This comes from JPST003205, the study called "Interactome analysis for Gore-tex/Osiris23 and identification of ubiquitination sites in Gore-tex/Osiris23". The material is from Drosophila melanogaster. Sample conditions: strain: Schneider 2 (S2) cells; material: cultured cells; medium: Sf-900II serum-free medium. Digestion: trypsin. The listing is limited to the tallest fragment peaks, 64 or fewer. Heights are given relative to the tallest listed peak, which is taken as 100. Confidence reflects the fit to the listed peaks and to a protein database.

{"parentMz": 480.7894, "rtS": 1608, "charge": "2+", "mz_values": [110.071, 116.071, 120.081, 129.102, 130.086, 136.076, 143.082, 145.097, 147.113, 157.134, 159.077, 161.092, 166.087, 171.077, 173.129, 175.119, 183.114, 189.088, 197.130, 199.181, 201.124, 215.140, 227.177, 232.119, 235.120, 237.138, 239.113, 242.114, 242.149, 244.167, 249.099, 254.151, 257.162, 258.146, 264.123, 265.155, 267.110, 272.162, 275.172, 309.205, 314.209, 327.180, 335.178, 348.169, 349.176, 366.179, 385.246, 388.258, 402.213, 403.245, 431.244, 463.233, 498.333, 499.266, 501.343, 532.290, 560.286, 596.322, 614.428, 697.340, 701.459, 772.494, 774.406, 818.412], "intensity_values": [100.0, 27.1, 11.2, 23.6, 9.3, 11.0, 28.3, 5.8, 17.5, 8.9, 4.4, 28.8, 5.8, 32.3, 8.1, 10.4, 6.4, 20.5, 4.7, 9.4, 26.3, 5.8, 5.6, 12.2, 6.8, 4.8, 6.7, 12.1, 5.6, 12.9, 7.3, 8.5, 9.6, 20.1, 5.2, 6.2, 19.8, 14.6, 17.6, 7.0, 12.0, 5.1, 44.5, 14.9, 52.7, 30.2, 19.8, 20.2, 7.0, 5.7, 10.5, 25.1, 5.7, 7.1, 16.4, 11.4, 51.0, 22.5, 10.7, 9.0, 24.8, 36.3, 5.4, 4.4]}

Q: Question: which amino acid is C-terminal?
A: K = lysine.

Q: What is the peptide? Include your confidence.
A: STASILIQK
ID confidence: high
Close rivals: nothing close

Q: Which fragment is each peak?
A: 129.10: y1-H2O, 130.09: y1-NH3, 147.11: y1, 161.09: a2, 171.08: b2-H2O, 189.09: b2, 242.11: b3-H2O, 254.15: int(ASI-H2O), 257.16: y2-H2O, 258.15: y2-NH3, 272.16: int(ASI), 275.17: y2, 314.21: int(SIL), 385.25: int(ASIL), 388.26: y3, 501.34: y4, 614.43: y5, 701.46: y6, 772.49: y7

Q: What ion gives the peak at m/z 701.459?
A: The signal at m/z 701.459 corresponds to y6, namely the last 6 residues (SILIQK), charge 1+.

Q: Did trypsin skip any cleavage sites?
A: The peptide contains none.